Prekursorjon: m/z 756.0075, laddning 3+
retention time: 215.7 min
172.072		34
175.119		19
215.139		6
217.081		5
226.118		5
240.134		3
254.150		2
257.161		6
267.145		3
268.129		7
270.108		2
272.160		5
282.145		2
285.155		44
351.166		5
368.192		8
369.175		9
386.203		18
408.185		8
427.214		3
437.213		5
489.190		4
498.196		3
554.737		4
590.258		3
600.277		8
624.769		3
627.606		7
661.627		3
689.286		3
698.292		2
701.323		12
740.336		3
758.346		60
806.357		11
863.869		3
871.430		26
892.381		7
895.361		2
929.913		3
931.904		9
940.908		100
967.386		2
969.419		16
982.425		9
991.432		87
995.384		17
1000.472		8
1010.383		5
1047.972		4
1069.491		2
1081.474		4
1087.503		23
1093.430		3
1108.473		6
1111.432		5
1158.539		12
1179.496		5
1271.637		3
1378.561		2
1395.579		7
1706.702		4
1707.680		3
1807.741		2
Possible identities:
* NGITQGDC(triox)SALASEIGTYFDR - more likely than not, 80%
Precursor neutral mass: 2265.001 Da
Peak labels:
ion	m/z
y1	175.12
y3	437.21
y4	600.28
y5	701.32
y5^2	351.17
y6	758.35
y7	871.43
y8	1000.47
y9	1087.50
y10	1158.54
y11	1271.64
y17^2	940.91
y18^2	991.43
y19^2	1047.97
b2	172.07
b3	285.16
b4	386.20
b10	995.38
b12	1179.50
b14	1395.58
y6-H2O	740.34
y7-H2O^2	427.21
y9-H2O	1069.49
y17-H2O^2	931.90
y18-H2O^2	982.43
b3-H2O	267.15
b3-NH3	268.13
b4-H2O	368.19
b4-NH3	369.18
a3	257.16
internal IT	215.14
internal SE	217.08
internal GIT-H2O	254.15
internal GIT	272.16

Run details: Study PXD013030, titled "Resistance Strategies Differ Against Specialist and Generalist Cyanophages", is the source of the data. Experimental condition: organism: Synechococcus; treatment: cyanophage infection. Peptides were generated by digestion with trypsin. Fragmentation: HCD; instrument: Q Exactive.